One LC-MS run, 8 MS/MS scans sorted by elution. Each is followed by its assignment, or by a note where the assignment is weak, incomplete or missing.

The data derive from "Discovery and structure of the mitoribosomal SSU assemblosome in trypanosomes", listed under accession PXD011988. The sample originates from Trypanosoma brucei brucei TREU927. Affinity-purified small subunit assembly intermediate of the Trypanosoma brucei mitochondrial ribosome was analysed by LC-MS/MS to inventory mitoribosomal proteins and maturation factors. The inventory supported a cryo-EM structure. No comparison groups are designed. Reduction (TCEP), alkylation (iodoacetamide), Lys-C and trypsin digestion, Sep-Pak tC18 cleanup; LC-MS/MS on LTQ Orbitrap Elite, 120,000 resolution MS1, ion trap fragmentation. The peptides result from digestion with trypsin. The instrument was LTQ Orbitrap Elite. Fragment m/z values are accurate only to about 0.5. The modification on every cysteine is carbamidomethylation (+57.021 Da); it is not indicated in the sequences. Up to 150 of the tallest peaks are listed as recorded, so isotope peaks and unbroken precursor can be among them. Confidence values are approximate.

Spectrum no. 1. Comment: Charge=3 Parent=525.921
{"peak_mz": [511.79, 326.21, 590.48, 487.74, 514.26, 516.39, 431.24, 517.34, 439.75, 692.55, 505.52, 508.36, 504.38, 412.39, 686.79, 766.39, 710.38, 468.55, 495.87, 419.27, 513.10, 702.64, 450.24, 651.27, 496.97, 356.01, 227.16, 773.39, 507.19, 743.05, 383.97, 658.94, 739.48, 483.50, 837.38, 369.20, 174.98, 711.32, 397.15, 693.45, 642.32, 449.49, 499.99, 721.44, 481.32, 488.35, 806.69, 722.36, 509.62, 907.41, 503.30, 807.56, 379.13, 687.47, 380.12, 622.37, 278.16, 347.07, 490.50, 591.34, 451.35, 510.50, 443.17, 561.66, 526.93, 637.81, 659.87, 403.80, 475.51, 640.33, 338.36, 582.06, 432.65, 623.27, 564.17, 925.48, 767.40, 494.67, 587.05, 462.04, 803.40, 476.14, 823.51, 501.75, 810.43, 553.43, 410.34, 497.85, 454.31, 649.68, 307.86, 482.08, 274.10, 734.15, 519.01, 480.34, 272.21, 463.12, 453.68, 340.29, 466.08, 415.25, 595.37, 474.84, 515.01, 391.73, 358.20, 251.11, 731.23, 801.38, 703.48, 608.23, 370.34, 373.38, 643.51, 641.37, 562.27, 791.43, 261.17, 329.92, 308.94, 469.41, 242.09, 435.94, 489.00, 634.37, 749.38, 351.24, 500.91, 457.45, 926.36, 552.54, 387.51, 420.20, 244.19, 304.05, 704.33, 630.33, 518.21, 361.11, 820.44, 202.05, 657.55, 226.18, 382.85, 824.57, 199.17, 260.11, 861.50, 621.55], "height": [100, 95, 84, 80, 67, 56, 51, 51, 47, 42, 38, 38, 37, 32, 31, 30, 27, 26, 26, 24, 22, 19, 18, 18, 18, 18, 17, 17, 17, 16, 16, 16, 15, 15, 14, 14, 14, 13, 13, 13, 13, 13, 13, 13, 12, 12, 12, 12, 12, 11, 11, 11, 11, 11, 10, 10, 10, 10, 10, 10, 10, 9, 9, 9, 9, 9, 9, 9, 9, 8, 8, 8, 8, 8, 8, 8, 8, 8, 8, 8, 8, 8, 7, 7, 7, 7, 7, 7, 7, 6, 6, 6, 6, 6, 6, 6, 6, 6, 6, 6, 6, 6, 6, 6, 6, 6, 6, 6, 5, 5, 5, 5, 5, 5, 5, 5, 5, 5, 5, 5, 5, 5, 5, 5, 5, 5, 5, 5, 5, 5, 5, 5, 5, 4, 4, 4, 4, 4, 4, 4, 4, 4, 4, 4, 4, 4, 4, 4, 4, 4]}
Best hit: N[Deamidated]GSHGVSVADSNFKR (confidence 95%)
Intensity explained: 26%
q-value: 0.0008
Taxon: Trypanosoma brucei
Fragment annotation:
- y1, 174.98
- y3, 450.24
- y5, 651.27
- y5++, 326.21
- y6, 766.39
- y7, 837.38
- y7++, 419.27
- y11++, 590.48
- y12++, 658.94
- y12+++, 439.75
- y13++, 702.64
- y14+++, 487.74
- b3, 260.11
- b4, 397.15
- b7, 640.33
- b9, 810.43
- b10, 925.48
- b4-H2O, 379.13
- y4 or b12++, 564.17
- y6 iso1, 767.40
- b10 iso1, 926.36

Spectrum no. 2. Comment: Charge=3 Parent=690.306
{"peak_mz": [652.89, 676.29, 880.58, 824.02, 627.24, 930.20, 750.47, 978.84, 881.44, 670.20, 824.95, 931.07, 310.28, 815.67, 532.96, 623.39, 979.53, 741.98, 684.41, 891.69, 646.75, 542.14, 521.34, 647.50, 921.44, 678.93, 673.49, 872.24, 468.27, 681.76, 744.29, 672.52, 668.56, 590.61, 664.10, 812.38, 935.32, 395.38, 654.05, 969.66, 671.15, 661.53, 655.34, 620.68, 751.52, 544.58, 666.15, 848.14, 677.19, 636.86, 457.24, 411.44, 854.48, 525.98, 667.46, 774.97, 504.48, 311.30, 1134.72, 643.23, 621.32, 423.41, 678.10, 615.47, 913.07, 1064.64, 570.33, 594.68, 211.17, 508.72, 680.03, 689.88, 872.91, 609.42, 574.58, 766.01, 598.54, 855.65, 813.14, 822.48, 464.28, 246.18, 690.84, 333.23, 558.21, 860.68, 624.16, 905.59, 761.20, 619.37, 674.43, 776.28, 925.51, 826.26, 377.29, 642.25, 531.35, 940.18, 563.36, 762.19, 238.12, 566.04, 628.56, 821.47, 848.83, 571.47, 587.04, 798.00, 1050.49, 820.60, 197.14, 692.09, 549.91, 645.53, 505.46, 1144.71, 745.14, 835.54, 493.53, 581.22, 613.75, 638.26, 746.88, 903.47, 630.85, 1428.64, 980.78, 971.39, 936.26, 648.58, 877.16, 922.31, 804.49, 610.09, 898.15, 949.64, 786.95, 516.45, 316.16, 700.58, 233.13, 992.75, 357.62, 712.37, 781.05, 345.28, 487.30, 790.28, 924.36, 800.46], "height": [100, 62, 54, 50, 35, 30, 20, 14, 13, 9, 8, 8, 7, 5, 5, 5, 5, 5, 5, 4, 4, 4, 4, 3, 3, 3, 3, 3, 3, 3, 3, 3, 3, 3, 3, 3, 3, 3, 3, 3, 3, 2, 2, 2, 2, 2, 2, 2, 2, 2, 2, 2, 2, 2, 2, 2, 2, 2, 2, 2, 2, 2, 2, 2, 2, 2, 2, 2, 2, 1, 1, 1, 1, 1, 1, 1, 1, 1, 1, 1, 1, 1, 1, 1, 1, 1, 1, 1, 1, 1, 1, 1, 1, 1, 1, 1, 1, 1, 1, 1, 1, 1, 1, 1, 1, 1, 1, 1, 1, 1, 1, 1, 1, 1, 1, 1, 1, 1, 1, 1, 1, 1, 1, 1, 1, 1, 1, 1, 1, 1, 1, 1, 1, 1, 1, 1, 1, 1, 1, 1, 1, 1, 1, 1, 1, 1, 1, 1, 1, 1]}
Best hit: IPVIFCCEN[Deamidated]NHYGMGTR (confidence 90%) / IPVIFCCENN[Deamidated]HYGMGTR (confidence 5%)
Intensity explained: 47%
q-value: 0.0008
Taxon: Trypanosoma brucei
Fragment annotation, taking the likeliest candidate:
- y5, 521.34
- y7++, 411.44
- y8, 935.32
- y8++, 468.27
- y10++, 590.61
- y11++, 670.20
- y12++, 750.47
- y13++, 824.02
- y14++, 880.58
- y15++, 930.20
- y16++, 978.84
- y16+++, 652.89
- b3, 310.28
- a4, 395.38
- y8 iso1, 936.26

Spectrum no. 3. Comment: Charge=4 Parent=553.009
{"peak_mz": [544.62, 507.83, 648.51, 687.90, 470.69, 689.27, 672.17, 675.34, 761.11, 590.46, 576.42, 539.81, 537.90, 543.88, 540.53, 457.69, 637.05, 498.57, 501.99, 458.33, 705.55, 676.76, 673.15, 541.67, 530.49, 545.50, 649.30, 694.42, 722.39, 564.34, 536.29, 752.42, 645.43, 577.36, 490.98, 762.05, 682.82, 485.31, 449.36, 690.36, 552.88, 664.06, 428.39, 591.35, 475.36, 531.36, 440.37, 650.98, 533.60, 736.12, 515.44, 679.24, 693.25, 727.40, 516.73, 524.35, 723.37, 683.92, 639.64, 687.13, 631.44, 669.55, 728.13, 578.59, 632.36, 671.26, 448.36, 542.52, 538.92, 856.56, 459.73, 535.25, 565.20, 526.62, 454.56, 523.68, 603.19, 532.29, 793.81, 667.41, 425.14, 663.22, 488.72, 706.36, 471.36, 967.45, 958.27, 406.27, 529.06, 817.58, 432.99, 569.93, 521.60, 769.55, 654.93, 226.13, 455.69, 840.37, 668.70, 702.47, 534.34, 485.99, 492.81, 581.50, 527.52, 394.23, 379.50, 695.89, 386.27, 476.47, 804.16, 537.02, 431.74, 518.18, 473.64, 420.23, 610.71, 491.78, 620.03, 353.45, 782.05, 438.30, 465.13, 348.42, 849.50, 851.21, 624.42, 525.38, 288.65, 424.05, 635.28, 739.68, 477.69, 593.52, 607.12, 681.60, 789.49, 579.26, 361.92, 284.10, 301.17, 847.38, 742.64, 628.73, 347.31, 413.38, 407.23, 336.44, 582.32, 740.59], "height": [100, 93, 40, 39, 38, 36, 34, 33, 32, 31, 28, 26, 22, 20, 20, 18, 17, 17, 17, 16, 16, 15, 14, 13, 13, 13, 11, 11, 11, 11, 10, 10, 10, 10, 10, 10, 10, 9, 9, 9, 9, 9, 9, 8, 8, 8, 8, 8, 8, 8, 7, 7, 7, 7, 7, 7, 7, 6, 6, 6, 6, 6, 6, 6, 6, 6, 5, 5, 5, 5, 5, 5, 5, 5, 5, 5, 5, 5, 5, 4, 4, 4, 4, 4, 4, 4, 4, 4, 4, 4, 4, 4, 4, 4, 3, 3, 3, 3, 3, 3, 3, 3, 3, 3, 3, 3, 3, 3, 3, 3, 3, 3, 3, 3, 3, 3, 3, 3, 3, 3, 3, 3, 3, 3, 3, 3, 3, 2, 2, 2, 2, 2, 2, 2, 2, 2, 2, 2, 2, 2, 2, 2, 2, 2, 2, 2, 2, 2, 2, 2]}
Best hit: no peptide assigned

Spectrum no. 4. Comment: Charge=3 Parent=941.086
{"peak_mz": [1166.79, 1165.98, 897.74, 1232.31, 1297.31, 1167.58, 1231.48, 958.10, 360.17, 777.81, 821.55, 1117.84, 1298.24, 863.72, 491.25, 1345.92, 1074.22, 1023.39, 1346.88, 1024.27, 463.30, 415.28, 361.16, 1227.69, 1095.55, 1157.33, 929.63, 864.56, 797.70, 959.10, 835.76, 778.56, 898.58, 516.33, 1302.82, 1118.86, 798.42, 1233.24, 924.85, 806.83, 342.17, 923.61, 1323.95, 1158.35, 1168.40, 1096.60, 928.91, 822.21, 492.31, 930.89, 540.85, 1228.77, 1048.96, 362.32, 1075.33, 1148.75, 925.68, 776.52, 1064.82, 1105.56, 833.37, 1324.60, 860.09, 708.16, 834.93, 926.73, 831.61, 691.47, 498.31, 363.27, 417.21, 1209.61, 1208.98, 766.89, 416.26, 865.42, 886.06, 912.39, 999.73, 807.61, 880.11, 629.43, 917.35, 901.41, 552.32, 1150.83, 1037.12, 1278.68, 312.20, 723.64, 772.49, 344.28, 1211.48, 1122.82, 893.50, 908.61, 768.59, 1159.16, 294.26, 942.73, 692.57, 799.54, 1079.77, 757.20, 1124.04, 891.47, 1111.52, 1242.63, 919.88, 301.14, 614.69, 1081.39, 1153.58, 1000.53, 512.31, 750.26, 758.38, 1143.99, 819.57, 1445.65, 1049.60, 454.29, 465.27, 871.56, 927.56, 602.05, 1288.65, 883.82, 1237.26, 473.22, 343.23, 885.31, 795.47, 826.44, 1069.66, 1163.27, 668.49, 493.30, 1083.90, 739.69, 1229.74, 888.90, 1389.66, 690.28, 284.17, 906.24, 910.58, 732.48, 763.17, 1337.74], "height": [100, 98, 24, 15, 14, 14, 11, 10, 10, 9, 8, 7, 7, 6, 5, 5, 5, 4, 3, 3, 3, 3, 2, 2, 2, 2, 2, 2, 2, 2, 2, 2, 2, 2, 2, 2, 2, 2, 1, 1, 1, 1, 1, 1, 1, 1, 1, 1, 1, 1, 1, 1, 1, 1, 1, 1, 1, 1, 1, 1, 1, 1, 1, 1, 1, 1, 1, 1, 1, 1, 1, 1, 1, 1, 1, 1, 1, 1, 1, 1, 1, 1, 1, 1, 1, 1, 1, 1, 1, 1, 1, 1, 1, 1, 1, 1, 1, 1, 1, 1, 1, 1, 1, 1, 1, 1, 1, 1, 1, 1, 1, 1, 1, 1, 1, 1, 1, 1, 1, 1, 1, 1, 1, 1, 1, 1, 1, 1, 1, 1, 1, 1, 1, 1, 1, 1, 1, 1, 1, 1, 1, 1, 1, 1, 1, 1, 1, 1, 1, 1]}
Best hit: MPMMPSTMGMGGPMRPMGPTPMN[Deamidated]QVR (confidence 40%) / MPMMPSTMGMGGPMRPMGPTPMNQ[Deamidated]VR (confidence 15%)
Fragment annotation, taking the likeliest candidate:
- y18++, 958.10
- y19++, 1023.39
- y20++, 1074.22
- y21++, 1117.84
- y22++, 1165.98
- y22+++, 777.81
- y23++, 1231.48
- y23+++, 821.55
- y24++, 1297.31
- y25++, 1345.92
- y25+++, 897.74
- b3, 360.17
- b4, 491.25
- b10, 1095.55
- y22-H2O++, 1157.33
- b3 iso1, 361.16
- b4 iso1, 492.31
- b10 iso1, 1096.60

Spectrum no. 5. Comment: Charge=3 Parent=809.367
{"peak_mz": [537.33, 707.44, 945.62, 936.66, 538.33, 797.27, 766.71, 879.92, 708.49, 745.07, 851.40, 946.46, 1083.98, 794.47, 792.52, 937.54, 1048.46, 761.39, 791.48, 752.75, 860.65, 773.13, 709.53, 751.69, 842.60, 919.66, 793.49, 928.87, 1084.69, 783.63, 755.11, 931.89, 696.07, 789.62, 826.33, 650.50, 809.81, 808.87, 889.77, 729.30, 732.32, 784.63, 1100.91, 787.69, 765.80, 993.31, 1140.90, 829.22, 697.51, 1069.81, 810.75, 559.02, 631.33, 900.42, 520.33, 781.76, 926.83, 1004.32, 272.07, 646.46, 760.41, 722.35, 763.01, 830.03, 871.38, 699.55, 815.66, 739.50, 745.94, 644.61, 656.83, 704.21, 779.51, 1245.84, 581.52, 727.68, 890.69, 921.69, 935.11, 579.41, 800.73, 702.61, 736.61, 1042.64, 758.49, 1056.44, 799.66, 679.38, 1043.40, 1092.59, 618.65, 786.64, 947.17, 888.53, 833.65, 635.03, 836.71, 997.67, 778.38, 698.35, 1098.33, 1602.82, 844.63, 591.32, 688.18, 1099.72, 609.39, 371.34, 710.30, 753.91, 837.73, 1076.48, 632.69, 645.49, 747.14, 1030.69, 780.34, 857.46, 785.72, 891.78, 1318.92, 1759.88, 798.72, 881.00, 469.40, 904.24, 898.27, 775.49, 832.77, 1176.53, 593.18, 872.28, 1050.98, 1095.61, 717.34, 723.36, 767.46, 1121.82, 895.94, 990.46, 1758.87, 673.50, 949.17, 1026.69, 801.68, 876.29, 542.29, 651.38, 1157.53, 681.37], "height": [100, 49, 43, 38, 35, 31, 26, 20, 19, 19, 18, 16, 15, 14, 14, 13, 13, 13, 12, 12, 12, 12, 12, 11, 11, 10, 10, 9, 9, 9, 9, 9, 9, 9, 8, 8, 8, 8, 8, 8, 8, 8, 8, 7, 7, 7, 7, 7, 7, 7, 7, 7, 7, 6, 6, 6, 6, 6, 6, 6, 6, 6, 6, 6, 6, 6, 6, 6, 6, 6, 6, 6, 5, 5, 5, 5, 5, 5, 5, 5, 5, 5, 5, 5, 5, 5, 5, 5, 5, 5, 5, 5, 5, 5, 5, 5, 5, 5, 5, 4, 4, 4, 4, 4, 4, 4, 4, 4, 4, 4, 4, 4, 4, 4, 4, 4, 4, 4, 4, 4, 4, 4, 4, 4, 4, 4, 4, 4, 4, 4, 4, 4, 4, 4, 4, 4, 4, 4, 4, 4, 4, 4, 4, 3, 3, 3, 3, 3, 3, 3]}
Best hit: EMASDNQMMGQFDLVGIPPAPR with a sodium ion in place of a proton (+21.982 Da); the site is not settled (confidence 90%)
Taxon: Trypanosoma brucei
Fragment annotation:
- y2, 272.07
- y5, 537.33
- y6, 650.50
- y7, 707.44
- y9, 919.66
- y15++, 826.33
- y19++, 1048.46
- y20++, 1083.98
- b15++, 860.65
- b17++, 945.62
- b15-H2O++, 851.40
- b16-H2O++, 879.92
- b17-H2O++, 936.66
- y5 iso1, 538.33
- y6 iso1, 651.38
- y7 iso1, 708.49

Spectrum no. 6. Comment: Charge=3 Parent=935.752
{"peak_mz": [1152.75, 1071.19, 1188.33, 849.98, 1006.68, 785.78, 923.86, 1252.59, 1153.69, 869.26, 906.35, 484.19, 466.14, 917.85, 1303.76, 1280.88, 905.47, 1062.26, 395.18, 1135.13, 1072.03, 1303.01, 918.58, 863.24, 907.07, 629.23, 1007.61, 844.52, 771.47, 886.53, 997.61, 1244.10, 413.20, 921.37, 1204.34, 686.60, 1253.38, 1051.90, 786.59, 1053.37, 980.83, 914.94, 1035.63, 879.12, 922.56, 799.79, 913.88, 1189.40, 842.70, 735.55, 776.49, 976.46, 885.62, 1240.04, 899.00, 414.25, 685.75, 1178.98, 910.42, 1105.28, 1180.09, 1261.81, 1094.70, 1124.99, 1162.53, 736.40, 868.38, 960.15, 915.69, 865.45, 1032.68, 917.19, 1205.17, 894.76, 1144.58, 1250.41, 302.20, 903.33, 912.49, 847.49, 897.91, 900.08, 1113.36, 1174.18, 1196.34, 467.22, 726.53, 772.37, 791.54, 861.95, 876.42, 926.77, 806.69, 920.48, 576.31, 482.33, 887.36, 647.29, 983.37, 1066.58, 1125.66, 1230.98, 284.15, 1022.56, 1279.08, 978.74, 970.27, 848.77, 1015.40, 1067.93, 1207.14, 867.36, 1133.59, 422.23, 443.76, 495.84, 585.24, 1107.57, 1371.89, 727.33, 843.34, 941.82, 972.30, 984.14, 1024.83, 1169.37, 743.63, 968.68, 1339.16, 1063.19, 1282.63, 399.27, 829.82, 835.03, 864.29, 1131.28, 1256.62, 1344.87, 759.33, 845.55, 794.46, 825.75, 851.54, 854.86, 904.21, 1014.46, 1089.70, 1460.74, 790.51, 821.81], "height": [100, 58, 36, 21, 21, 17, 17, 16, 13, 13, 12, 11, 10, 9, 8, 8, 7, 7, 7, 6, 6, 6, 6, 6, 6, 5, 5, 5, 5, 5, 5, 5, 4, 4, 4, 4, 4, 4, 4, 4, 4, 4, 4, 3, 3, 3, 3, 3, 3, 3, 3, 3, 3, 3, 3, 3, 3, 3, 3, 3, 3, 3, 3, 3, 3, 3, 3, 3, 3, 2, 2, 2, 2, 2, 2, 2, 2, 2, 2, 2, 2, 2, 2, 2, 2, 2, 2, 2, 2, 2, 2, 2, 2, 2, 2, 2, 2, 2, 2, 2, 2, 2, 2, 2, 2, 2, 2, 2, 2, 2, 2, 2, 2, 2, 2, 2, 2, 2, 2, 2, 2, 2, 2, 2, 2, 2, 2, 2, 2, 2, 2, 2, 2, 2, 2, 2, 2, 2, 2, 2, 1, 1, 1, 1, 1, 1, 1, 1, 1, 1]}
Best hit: EATEAYEEALEVVNSFHN[Deamidated]WGESHR (confidence 80%) / EATEAYEEALEVVN[Deamidated]SFHNWGESHR (confidence 10%)
Taxon: Trypanosoma brucei
Fragment annotation, taking the likeliest candidate:
- y6, 771.47
- y13++, 785.78
- y14++, 849.98
- y15++, 906.35
- y17++, 1006.68
- y18++, 1071.19
- y19++, 1152.75
- y20++, 1188.33
- y21++, 1252.59
- b3, 302.20
- y7-H2O, 868.38
- b4-H2O, 413.20
- b5-H2O, 484.19
- y22+++ or y7-NH3, 869.26
- y6 iso1, 772.37

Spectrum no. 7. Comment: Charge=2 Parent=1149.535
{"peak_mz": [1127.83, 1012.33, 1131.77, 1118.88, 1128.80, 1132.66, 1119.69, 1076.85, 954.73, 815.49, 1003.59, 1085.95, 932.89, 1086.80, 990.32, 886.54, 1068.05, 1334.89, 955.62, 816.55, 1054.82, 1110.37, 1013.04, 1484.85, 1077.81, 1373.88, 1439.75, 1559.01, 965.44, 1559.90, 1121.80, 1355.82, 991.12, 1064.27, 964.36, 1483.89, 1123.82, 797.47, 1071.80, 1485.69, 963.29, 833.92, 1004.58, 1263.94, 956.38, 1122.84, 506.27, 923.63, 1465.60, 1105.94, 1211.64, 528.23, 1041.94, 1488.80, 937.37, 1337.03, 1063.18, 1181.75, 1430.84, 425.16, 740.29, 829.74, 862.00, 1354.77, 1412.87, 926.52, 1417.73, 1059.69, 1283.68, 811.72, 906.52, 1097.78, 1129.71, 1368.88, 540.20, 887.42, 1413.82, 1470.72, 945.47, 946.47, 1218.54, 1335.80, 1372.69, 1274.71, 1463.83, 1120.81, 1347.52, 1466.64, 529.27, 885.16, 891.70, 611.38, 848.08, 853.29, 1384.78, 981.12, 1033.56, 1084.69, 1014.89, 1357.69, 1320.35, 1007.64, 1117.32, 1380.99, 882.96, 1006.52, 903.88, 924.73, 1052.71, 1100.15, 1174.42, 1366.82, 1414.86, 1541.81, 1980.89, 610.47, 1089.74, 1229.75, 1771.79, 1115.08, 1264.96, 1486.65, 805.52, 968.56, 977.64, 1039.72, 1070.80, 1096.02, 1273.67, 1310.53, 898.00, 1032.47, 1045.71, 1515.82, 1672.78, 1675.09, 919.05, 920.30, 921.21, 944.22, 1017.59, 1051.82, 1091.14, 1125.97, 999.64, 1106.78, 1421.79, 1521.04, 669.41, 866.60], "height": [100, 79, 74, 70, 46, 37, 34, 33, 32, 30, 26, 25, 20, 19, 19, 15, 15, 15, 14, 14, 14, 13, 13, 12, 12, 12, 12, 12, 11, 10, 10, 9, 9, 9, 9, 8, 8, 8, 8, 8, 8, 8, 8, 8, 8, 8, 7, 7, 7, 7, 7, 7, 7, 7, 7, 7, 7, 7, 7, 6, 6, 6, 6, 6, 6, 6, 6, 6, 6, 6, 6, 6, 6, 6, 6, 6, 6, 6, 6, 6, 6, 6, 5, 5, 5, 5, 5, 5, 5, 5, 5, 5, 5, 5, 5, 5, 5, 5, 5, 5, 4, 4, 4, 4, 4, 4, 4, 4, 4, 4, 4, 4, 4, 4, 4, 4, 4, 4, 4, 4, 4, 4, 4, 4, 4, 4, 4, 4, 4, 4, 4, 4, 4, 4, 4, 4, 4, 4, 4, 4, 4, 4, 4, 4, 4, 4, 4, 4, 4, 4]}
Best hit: TPAEEVIADYTALAPLVDDEK with a calcium ion in place of two protons (+37.947 Da) (unlocalised) (confidence 40%)
Fragment annotation:
- y4, 506.27
- y7, 815.49
- y8, 886.54
- y9, 999.64
- y10, 1070.80
- y12, 1334.89
- y14, 1559.01
- b5, 528.23
- b9, 964.36
- b10, 1127.83
- b13, 1412.87
- b14, 1483.89
- y7-H2O, 797.47
- y10-H2O, 1052.71
- y13-NH3, 1470.72
- y14-NH3, 1541.81
- b9-H2O, 946.47
- y7 iso1, 816.55
- y8 iso1, 887.42
- b10 iso1, 1128.80
- y12 iso1, 1335.80
- b13 iso1, 1413.82
- y14 iso1, 1559.90

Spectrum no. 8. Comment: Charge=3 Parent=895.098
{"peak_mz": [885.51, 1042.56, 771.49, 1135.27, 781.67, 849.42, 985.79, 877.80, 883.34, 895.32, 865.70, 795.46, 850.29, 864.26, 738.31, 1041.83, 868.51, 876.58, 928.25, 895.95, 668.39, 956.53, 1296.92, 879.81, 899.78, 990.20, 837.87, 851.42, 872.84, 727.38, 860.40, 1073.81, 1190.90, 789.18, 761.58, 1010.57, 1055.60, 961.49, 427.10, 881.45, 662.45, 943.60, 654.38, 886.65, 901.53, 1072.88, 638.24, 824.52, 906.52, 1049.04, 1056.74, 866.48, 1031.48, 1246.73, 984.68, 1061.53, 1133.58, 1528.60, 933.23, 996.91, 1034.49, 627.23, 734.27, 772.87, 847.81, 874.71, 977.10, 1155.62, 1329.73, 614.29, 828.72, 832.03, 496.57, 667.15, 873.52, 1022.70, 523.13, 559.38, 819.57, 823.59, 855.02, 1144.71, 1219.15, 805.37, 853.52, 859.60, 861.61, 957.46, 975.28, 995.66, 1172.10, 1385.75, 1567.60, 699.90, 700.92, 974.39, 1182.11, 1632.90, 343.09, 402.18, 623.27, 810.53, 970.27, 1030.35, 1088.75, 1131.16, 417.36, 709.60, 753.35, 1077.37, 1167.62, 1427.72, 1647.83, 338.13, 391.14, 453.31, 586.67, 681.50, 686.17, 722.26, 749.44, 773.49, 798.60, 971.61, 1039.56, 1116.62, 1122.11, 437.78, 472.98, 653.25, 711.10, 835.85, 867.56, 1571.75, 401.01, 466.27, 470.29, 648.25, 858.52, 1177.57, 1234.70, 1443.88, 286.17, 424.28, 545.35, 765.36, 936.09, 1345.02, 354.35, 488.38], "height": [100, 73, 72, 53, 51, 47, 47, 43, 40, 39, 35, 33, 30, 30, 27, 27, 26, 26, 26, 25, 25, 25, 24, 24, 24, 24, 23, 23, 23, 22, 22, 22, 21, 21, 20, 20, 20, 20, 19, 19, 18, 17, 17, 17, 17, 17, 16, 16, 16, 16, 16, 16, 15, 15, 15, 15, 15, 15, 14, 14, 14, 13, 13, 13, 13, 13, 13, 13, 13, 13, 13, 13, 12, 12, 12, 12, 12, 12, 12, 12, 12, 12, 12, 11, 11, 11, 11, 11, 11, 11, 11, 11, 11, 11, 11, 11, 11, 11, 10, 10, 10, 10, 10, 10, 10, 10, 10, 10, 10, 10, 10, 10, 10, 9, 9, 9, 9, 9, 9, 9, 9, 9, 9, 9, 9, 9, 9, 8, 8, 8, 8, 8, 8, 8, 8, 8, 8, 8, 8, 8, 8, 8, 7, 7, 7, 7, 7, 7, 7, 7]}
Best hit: MAEASTLGSLFEQFDAVNPDAALER selected as M+1 (confidence 90%)
Intensity explained: 15%
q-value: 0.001
Taxon: Trypanosoma brucei
Fragment annotation:
- y3, 417.36
- y4, 488.38
- y5, 559.38
- y7, 771.49
- y8, 885.51
- y9, 984.68
- y10, 1055.60
- y18++, 990.20
- b18++, 956.53
- b22++, 1133.58
- y2-H2O, 286.17
- y4-H2O, 470.29
- b10 or y17++, 961.49
- y8 iso1, 886.65
- y10 iso1, 1056.74